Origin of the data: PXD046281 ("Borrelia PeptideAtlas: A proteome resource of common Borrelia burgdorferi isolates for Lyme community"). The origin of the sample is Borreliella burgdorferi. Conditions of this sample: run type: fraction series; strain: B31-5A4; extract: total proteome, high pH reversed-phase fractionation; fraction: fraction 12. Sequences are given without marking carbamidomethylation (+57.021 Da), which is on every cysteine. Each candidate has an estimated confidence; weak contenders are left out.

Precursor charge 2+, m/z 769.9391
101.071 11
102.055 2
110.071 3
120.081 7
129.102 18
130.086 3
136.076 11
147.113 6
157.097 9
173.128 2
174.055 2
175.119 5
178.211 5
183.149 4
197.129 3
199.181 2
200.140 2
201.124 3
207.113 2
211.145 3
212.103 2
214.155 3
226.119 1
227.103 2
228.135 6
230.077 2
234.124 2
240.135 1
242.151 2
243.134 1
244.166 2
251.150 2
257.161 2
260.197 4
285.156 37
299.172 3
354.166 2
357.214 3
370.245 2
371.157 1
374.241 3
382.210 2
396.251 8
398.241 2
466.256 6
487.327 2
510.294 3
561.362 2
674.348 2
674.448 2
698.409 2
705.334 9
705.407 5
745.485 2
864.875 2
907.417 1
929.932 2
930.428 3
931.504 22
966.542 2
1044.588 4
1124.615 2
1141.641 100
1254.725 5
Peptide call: none found